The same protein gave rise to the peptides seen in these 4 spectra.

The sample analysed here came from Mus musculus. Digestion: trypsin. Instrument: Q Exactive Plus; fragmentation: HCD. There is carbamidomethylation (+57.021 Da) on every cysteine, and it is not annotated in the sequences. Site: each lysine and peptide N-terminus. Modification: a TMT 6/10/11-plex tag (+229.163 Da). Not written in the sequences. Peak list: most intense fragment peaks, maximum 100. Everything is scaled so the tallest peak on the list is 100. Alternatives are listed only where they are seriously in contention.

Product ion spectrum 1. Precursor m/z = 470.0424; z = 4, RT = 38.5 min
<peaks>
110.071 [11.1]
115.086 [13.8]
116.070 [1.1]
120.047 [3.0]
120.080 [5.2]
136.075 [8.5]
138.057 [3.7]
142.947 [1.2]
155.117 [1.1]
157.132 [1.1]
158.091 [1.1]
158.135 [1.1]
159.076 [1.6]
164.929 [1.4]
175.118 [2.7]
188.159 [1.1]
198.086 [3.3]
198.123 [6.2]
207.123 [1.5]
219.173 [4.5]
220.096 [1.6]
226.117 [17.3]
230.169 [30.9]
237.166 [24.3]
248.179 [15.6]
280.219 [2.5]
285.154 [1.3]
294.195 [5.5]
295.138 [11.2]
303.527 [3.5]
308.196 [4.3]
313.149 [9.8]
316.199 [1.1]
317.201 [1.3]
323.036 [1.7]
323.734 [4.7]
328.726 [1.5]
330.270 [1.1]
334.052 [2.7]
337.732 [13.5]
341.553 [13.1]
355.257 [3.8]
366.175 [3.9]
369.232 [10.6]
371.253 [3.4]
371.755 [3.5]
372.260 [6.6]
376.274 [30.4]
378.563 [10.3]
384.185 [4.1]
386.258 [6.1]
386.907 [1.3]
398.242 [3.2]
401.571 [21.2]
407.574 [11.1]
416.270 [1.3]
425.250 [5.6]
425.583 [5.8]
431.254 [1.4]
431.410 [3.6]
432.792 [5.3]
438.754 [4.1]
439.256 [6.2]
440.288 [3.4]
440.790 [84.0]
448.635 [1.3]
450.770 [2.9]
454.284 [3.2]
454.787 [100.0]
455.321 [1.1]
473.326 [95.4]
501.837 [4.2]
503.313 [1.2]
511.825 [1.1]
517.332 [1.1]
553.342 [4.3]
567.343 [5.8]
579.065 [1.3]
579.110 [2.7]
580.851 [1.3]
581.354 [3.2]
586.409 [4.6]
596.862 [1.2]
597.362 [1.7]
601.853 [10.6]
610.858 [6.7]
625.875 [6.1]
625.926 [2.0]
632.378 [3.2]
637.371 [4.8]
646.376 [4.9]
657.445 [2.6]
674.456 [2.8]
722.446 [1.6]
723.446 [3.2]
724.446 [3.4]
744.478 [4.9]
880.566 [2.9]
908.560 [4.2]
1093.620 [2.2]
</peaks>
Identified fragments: {"y1": 376.274, "y2": 473.326, "y2++": 237.166, "y3": 586.409, "y4": 657.445, "y5": 744.478, "b2": 674.456, "b2++": 337.732, "b3++": 386.258, "b4": 908.560, "b4++": 454.787, "b4+++": 303.527, "b5++": 503.313, "b6++": 567.343, "b6+++": 378.563, "b7++": 610.858, "b7+++": 407.574, "b8++": 646.376, "b8+++": 431.254, "b2-H2O++": 328.726, "b7-H2O++": 601.853, "b8-H2O++": 637.371, "a4": 880.566, "internal SA": 159.076, "internal PQ-CO": 198.123, "internal PQ": 226.117, "internal PQS-H2O": 295.138, "internal PQS": 313.149, "internal PQSA": 384.185, "immonium H": 110.071, "cleaved tag": 230.169}
Top hit: KSPHPQSALPK, 0.99

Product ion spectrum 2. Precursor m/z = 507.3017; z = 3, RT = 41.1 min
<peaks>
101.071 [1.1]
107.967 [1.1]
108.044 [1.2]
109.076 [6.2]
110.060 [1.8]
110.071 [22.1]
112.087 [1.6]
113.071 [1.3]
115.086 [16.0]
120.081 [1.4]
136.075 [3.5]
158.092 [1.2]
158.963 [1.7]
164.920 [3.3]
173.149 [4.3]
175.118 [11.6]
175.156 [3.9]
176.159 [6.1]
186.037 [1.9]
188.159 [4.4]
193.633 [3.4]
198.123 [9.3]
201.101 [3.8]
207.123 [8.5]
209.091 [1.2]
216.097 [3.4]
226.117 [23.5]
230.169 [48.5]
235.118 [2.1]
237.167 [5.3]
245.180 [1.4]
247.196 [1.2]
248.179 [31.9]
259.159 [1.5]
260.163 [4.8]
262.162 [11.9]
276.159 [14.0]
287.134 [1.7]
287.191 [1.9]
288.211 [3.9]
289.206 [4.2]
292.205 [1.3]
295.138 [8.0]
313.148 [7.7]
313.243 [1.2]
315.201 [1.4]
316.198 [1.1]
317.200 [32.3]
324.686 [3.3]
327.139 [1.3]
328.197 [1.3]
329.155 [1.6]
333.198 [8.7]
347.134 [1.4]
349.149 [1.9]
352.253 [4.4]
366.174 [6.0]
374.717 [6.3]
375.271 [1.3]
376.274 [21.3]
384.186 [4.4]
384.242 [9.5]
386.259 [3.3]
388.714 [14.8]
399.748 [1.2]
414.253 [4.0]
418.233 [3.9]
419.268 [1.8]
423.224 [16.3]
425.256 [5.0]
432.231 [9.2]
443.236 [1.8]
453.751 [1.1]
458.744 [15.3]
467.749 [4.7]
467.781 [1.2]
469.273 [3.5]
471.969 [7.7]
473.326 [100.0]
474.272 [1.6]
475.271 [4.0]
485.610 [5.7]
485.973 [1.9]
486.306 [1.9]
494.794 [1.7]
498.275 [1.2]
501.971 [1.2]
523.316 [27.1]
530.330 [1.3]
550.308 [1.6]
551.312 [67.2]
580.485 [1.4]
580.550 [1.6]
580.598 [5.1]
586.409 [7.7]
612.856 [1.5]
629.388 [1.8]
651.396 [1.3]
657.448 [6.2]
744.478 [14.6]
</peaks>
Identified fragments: {"y1": 376.274, "y2": 473.326, "y2++": 237.167, "y3": 586.409, "y4": 657.448, "y5": 744.478, "b1": 317.200, "b2": 414.253, "b3": 551.312, "b3++": 276.159, "b4++": 324.686, "b5++": 388.714, "b6++": 432.231, "b7++": 467.749, "b6-H2O++": 423.224, "b7-H2O++": 458.744, "a1": 289.206, "a2": 386.259, "a3": 523.316, "internal PQ-CO": 198.123, "internal PH-CO": 207.123, "internal QS": 216.097, "internal PQ": 226.117, "internal PH": 235.118, "internal QSA": 287.134, "internal PQS-H2O": 295.138, "internal PQS": 313.148, "internal PQSA": 384.186, "immonium Q": 101.071, "immonium H": 110.071, "cleaved tag": 230.169}
Top hit: SPHPQSALPK, 0.99

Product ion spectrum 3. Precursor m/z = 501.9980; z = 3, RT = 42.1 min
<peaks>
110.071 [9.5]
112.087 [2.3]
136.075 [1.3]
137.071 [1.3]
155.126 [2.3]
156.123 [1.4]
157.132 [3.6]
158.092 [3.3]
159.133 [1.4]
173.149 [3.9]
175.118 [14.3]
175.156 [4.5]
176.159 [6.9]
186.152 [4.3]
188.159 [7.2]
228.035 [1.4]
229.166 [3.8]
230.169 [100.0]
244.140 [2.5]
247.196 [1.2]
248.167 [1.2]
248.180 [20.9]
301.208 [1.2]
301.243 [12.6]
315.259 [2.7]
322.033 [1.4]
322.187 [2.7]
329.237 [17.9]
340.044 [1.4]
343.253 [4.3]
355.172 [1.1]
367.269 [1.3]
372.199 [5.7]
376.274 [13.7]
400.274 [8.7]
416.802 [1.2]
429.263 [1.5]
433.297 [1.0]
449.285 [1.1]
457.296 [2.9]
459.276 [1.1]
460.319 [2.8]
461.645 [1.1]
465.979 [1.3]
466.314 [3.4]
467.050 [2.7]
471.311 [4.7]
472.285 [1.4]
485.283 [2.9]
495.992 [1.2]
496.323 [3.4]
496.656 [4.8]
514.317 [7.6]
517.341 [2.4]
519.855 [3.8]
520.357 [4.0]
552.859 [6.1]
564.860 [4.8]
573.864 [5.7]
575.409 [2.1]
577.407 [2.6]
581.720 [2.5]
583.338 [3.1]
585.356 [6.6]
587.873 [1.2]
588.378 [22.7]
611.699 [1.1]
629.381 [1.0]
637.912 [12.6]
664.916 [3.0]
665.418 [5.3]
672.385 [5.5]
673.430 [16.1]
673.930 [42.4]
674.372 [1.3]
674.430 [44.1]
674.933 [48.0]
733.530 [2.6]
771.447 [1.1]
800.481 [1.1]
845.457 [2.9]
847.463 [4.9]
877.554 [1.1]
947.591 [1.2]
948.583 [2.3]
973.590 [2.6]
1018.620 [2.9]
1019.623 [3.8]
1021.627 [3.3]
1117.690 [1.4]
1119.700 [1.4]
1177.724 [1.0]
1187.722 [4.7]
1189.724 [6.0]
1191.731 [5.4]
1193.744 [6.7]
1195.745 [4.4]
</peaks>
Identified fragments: {"y1": 376.274, "y2": 733.530, "y2++": 367.269, "y3++": 416.802, "y4++": 460.319, "y5++": 517.341, "y6++": 552.859, "y7++": 588.378, "b1": 329.237, "b2": 400.274, "b3": 471.311, "b4": 585.356, "b5": 672.385, "b6": 771.447, "b7++": 564.860, "a1": 301.243, "precursor-H2O+++": 495.992, "precursor-NH3+++": 496.323, "cleaved tag": 230.169, "precursor-NH3+++ M+1": 496.656}
Top hit: VAANSVKK, 0.99

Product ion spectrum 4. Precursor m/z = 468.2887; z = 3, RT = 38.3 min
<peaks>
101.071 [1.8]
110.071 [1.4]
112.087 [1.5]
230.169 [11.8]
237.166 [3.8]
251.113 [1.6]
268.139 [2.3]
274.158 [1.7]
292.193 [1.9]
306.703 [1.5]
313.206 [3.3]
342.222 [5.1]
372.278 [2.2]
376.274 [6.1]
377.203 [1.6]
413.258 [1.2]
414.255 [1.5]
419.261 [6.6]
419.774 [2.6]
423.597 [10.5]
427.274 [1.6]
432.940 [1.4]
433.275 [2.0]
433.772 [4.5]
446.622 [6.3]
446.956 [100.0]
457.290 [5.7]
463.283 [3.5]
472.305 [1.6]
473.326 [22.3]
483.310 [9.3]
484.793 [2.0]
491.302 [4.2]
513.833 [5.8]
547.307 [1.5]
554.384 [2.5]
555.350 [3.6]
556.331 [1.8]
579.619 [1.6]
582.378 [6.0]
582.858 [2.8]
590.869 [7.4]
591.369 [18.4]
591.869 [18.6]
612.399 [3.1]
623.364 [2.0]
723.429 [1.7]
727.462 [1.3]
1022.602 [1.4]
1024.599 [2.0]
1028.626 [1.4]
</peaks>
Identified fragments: {"y1": 376.274, "y2": 473.326, "y2++": 237.166, "y6++": 457.290, "y7++": 513.833, "b1": 377.203, "b3": 547.307, "y3-NH3": 612.399, "y3-NH3++": 306.703, "b3-CH4SO": 483.310, "b4-CH4SO": 582.378, "precursor-CH4SO+++": 446.956, "immonium Q": 101.071, "immonium R-NH3": 112.087, "cleaved tag": 230.169}
Top hit: M[+15.9949]LGVQRPK, 0.98

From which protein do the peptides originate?
Myb-binding protein 1A (Mybbp1a, Q7TPV4).

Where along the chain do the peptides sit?
VAANSVKK (251-258), MLGVQRPK (1142-1149), KSPHPQSALPK (1302-1312), SPHPQSALPK (1303-1312).

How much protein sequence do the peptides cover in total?
Sequence coverage is 2% (27 of 1344 residues).